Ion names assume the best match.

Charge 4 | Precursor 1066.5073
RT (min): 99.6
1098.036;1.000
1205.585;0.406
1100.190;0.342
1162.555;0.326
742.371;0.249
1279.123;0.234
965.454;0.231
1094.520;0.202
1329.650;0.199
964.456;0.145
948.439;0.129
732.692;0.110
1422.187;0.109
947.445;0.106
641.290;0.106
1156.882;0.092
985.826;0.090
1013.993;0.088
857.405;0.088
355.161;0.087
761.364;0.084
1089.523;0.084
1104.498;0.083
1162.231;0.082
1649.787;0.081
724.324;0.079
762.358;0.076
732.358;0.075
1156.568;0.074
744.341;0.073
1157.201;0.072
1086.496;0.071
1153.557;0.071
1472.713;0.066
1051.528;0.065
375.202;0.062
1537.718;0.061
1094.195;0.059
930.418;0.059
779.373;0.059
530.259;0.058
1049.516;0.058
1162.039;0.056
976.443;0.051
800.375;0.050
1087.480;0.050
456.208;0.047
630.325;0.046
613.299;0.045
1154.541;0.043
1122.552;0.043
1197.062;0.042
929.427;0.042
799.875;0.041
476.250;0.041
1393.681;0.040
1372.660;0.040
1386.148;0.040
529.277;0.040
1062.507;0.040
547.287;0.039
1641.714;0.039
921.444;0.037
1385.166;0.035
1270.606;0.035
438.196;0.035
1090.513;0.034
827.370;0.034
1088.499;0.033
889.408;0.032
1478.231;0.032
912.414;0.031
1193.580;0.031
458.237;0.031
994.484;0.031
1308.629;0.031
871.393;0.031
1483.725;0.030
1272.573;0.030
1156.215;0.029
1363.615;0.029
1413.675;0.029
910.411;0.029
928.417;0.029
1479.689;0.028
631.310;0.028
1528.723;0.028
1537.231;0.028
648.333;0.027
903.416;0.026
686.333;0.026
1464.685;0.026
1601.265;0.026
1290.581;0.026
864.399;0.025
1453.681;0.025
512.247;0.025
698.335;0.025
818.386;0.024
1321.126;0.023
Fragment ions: 742.37: y5, 857.41: y6, 1483.73: y11, 799.88: y12(2+), 864.40: y13(2+), 964.46: y15(2+), 1013.99: y16(2+), 1049.52: y17(2+), 1098.04: y18(2+), 732.36: y18(3+), 1205.59: y20(2+), 1279.12: y21(2+), 1329.65: y22(2+), 1393.68: y23(2+), 1422.19: y24(2+), 948.44: y24(3+), 1472.71: y25(2+), 1537.23: y26(2+), 1601.27: y28(2+), 1649.79: y29(2+), 1100.19: y29(3+), 1162.23: y30(3+), 1372.66: y36(3+), 375.20: b3, 476.25: b4, 547.29: b5, 648.33: b6, 779.37: b7, 965.45: b8, 1062.51: b9, 1363.62: b36(3+), 912.41: y14-17(2+), 1089.52: y18-17(2+), 1153.56: y19-17(2+), 1197.06: y20-17(2+), 1270.61: y21-17(2+), 1321.13: y22-17(2+), 1385.17: y23-17(2+), 1413.68: y24-17(2+), 1528.72: y26-17(2+), 458.24: b4-18, 529.28: b5-18, 530.26: b5-17, 630.33: b6-18, 631.31: b6-17, 761.36: b7-18, 762.36: b7-17, 947.45: b8-18, 355.16: internal PGAE, 456.21: internal PGAET, 732.69: y18(3+) iso1, 800.38: y12(2+) iso1
Proposed peptide: FNLTATMWPGAETGQTFSQPAVSLEDIQNRDDLHWMR
Confidence in the match: near certain, 99%
Modifications: none
Chemical formula: C187H280N52O59S2
Monoisotopic mass: 4261.9950 Da
Precursor error: +1.2 ppm
Bonds covered: 25 of 36
From protein: Na+/solute symporter (Pden_4552, A1BAS1)
Residues: 304-340
Neutral mass: 4262.000 Da
Order taken from the database: N2-L3, G10-A11, S18-Q19, S23-L24, I27-D31, L33-M36

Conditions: The sample material stems from Paracoccus denitrificans SD1. Sample details: material: cells. Peptides were generated by digestion with trypsin. Mass spectrometer: Orbitrap Exploris 480. Fragmentation method: HCD.